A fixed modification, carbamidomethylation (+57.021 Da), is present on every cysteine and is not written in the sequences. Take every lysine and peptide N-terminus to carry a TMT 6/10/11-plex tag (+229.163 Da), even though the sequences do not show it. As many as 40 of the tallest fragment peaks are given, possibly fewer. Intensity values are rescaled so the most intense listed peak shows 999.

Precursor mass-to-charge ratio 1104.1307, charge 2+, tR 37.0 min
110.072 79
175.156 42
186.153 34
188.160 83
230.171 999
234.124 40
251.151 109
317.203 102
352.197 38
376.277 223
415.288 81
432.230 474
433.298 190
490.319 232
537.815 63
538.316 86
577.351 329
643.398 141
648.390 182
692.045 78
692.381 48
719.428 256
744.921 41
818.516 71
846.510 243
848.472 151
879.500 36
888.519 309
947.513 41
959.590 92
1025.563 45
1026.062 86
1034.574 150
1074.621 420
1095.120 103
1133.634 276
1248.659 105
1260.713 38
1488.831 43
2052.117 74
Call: SDGKIDVSVEAASGGK 0.99
PTMs: only the fixed ones
Calculated mass: 2206.2414 Da
Matched intensity: 84%
Backbone bonds with an ion: 14 of 15
From protein: Dihydrolipoyl dehydrogenase, mitochondrial (Dld, O08749)
Precursor neutral mass: 2206.247 Da
Fragment annotation: 376.277 -> y1; 433.298 -> y2; 490.319 -> y3; 577.351 -> y4; 648.390 -> y5; 719.428 -> y6; 848.472 -> y7; 1034.574 -> y9; 1133.634 -> y10; 1248.659 -> y11; 888.519 -> y14²⁺; 317.203 -> b1; 432.230 -> b2; 846.510 -> b4; 959.590 -> b5; 1074.621 -> b6; 1260.713 -> b8; 1488.831 -> b10; 744.921 -> b10²⁺; 415.288 -> y2-H2O; 818.516 -> a4; 1095.120 -> parent-H2O²⁺; 643.398 -> int. DGKI; 230.171 -> whole tag

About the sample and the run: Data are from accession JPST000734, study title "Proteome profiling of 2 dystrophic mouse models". organism=Mus musculus. The sample: strain: C57BL/6 background; material: tibialis anterior muscle; health: mixed: healthy and Duchenne muscular dystrophy models; multiplexed genotypes: wild type, mdx, mdx52 (3 mice each); fraction: IEF fraction 47. The protease here was trypsin. Mass spectrometer Q Exactive, fragmentation HCD.